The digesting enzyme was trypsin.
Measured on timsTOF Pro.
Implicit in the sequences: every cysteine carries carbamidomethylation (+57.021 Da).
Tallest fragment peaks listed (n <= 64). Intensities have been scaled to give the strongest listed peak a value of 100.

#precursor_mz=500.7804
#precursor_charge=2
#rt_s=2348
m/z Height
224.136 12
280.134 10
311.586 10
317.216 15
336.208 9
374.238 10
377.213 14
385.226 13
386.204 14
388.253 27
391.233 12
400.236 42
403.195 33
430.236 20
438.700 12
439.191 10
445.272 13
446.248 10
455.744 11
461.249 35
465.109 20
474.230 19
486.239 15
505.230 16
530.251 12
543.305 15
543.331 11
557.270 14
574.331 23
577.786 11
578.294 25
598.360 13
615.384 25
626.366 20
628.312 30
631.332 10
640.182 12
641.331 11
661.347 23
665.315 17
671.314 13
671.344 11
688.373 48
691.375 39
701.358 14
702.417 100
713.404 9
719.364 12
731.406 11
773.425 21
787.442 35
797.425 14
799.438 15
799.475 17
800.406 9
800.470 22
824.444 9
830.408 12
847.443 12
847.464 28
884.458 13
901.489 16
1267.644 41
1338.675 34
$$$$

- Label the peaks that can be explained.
  461.249 [y4], 574.331 [y5 +I], 688.373 [y6 +N], 787.442 [y7 +V], 901.489 [y8 +N], 671.344 [y6-NH3], 884.458 [y8-NH3]

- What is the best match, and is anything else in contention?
  VNVNIQGTR, 0.99

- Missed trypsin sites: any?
  None were missed.

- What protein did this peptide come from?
  Guanine nucleotide-binding protein subunit beta (git5, Q10282), residues 7 to 15.